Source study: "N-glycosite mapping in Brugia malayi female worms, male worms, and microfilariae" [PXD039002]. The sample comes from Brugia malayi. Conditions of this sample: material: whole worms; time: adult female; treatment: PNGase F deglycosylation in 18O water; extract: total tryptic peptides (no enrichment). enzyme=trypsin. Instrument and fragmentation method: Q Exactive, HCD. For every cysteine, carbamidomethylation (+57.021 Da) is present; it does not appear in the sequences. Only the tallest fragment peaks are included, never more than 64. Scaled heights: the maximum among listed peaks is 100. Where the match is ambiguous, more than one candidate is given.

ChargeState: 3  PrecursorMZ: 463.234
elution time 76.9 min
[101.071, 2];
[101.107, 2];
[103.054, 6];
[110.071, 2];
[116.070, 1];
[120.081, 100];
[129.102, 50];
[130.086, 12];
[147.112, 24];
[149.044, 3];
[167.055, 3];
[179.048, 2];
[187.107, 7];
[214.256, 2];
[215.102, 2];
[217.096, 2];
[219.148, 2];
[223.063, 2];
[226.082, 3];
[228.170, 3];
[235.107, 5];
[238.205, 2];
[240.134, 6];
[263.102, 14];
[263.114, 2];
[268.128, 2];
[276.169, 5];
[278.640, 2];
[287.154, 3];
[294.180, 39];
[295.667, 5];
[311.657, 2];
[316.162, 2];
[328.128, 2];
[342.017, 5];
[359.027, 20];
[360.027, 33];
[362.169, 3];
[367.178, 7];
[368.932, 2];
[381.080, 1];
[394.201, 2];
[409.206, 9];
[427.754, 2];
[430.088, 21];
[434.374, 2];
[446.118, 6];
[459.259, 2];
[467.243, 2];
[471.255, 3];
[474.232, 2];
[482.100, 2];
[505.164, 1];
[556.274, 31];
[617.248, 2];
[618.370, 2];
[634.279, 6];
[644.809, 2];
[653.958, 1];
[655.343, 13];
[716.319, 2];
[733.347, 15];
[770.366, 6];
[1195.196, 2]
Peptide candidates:
* VKENFDVFDFK | 99%
Modifications: none | Formula: C66H94N14O19 | Cleavages seen: 9 of 10 | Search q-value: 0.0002 | Neutral mass: 1386.680 Da | Order not shown by the fragments: E3-N4
Marked peaks:
[101.071, 2] (unknown);
[101.107, 2] (imm. K);
[103.054, 6] (unknown);
[110.071, 2] (unknown);
[116.070, 1] (unknown);
[120.081, 100] (imm. F);
[129.102, 50] (y1-H2O+);
[130.086, 12] (y1-NH3+);
[147.112, 24] (y1+);
[149.044, 3] (unknown);
[167.055, 3] (unknown);
[179.048, 2] (unknown);
[187.107, 7] (int. DV-CO);
[214.256, 2] (unknown);
[215.102, 2] (int. DV);
[217.096, 2] (unknown);
[219.148, 2] (unknown);
[223.063, 2] (unknown);
[226.082, 3] (unknown);
[228.170, 3] (b2+);
[235.107, 5] (int. FD-CO);
[238.205, 2] (unknown);
[240.134, 6] (unknown);
[263.102, 14] (int. FD);
[263.114, 2] (unknown);
[268.128, 2] (unknown);
[276.169, 5] (y2-H2O+);
[278.640, 2] (y4++);
[287.154, 3] (unknown);
[294.180, 39] (y2+);
[295.667, 5] (unknown);
[311.657, 2] (unknown);
[316.162, 2] (unknown);
[328.128, 2] (unknown);
[342.017, 5] (unknown);
[359.027, 20] (unknown);
[360.027, 33] (unknown);
[362.169, 3] (int. FDV);
[367.178, 7] (b6++);
[368.932, 2] (unknown);
[381.080, 1] (unknown);
[394.201, 2] (unknown);
[409.206, 9] (y3+);
[427.754, 2] (unknown);
[430.088, 21] (unknown);
[434.374, 2] (unknown);
[446.118, 6] (unknown);
[459.259, 2] (unknown);
[467.243, 2] (unknown);
[471.255, 3] (b4+);
[474.232, 2] (unknown);
[482.100, 2] (unknown);
[505.164, 1] (unknown);
[556.274, 31] (y4+);
[617.248, 2] (unknown);
[618.370, 2] (unknown);
[634.279, 6] (unknown);
[644.809, 2] (y10++);
[653.958, 1] (unknown);
[655.343, 13] (y5+);
[716.319, 2] (b6-NH3+);
[733.347, 15] (b6+);
[770.366, 6] (y6+);
[1195.196, 2] (unknown)